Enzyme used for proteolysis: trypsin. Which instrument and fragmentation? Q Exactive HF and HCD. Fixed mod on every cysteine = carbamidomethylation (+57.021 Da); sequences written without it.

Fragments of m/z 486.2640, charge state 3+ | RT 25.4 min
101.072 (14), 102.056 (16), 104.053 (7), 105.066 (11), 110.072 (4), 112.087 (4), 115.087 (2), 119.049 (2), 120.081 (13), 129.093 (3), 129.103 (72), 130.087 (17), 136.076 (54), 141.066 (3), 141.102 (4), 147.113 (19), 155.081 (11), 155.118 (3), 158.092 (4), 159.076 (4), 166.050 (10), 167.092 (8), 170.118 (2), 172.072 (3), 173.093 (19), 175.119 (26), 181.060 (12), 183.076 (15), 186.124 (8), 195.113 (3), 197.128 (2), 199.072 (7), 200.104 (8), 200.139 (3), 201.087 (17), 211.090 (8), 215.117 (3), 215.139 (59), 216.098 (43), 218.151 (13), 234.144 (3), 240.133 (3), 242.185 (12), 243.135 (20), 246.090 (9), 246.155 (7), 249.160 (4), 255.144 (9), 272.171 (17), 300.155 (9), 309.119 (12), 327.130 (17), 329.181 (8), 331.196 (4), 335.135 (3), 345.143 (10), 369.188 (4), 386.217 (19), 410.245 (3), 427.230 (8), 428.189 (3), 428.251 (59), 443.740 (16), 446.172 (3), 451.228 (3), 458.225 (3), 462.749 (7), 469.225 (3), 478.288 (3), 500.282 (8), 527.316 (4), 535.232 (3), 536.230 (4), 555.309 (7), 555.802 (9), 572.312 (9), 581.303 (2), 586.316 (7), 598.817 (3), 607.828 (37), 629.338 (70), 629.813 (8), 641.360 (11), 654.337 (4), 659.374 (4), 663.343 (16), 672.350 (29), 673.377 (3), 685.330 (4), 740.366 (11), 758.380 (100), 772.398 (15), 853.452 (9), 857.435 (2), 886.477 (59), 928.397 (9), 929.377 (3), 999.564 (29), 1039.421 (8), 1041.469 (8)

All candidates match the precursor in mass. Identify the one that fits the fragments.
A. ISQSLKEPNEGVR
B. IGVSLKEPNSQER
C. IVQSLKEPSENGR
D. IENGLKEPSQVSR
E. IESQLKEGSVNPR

The peptide is IESQLKEGSVNPR (E). For the b and y ions, the match counts are 3 for A, 2 for B, 3 for C, 4 for D and 14 for E.

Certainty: 99%
Fragment assignments: 758.380 = y7, 629.338 = y6, 886.477 = y8, 215.139 = a2, 216.098 = int(SQ), 607.828 = y11++, 999.564 = y9, 672.350 = y12++, 175.119 = y1, 243.135 = b2, 386.217 = y3, 272.171 = y2, 327.130 = int(ESQ-H2O), 443.740 = y8++, 102.056 = imm. E, 663.343 = y12-H2O++, 101.072 = imm. Q, 242.185 = int(LK), 740.366 = y7-H2O, 345.143 = int(ESQ), 255.144 = y2-NH3, 572.312 = y5, 555.802 = y10-NH3++, 500.282 = y9++, 329.181 = int(SQL), 555.309 = y10-H2O++, 369.188 = y3-NH3, 158.092 = y1-NH3, 112.087 = imm. R-NH3, 458.225 = b4, 598.817 = y11-H2O++
Likely interfering peptide: AEMNVPPSK, charge 2, m/z 486.75; its peaks: 147.113 = y1, 201.087 = b2, 234.144 = y2, 331.196 = y3, 428.251 = y4, 446.172 = b4, 527.316 = y5, 641.360 = y6, 772.398 = y7